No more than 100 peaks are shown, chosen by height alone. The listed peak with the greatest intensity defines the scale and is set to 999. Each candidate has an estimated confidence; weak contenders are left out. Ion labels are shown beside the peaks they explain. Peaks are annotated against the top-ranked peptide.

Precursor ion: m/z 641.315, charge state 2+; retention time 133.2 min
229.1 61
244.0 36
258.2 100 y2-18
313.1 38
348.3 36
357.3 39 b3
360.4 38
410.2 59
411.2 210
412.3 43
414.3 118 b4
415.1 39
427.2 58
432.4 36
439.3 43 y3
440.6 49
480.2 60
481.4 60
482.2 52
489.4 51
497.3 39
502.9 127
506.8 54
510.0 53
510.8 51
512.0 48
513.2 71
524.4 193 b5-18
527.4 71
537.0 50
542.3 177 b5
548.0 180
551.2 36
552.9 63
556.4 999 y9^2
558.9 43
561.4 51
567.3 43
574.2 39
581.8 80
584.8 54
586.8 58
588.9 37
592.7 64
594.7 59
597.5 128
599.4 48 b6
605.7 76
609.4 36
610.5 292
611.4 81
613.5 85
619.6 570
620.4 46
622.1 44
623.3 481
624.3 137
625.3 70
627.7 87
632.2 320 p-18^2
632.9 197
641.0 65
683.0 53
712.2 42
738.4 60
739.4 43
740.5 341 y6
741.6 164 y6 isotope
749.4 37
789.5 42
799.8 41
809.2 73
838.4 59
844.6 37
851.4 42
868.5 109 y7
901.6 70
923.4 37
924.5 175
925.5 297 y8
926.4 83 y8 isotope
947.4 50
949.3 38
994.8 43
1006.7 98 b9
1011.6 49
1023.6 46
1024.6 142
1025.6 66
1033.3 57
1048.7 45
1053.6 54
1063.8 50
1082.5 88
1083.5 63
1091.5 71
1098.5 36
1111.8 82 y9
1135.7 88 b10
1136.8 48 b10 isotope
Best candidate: GLWGQGPFYEK
Estimated confidence: very strong
Chemical formula: C62H84N14O16 | Bonds covered: 8 of 10 | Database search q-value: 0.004

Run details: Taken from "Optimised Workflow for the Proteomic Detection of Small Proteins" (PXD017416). Recorded for this sample: organism: Bacillus subtilis; strain: 168 trp+; material: cells; extract: Arg-C digest; method: LTQ Orbitrap Elite, CID. For these spectra the fragmentation method was CID. Expect fragment mass errors of up to 0.5 m/z.